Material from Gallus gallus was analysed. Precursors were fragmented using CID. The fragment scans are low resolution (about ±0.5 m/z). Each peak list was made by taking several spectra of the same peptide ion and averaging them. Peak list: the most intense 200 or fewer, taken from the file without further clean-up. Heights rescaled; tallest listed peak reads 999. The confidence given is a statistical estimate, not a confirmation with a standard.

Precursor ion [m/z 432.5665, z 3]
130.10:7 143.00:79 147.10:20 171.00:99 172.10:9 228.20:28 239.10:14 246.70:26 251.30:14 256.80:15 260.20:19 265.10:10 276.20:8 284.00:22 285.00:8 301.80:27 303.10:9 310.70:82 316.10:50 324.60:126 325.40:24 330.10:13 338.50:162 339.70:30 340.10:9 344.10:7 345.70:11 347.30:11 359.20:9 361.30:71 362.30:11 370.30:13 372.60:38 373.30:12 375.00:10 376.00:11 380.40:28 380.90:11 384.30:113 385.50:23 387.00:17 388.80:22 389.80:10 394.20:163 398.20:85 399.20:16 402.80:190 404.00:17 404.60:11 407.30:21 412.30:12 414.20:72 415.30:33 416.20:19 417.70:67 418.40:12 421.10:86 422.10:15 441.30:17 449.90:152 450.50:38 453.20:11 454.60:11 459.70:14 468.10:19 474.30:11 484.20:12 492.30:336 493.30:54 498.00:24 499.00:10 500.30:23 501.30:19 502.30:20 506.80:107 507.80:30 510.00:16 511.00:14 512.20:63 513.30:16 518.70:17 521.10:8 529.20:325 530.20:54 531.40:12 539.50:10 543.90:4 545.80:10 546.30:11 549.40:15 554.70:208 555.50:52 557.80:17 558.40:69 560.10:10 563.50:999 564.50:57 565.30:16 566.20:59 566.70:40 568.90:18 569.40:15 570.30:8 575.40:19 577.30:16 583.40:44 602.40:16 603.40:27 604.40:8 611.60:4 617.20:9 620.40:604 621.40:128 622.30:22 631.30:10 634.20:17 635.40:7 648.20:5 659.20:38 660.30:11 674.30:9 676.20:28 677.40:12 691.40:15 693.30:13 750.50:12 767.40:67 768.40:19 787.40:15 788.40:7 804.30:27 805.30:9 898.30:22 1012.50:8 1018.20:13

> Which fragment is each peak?
361.30,y(3) +TIK
492.30,y(4) +M
246.70,y(4)^2+
620.40,y(5) +Q
310.70,y(5)^2+
767.40,y(6) +F
384.30,y(6)^2+
898.30,y(7) +M
449.90,y(7)^2+
506.80,y(8)^2+ +N
563.50,y(9)^2+ +L
171.00,b(2) +GI
398.20,b(4) +LN
529.20,b(5) +M
676.20,b(6) +F
338.50,b(6)^2+
804.30,b(7) +Q
402.80,b(7)^2+
394.20,b(7)-H2O^2+ or b(7)-NH3^2+
554.70,y(9)-H2O^2+ or y(9)-NH3^2+
362.30,y(3) isotope
399.20,b(4) isotope
493.30,y(4) isotope
530.20,b(5) isotope
621.40,y(5) isotope
768.40,y(6) isotope
805.30,b(7) isotope

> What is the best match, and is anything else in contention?
- GILNMFQMTIK (prob. 99%)

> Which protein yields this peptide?
Vitellogenin-2 (VTG2, P02845), residues 135 to 145.

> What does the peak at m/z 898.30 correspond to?
m/z 898.30: y(7), the last 7 residues (MFQMTIK), charge 1+.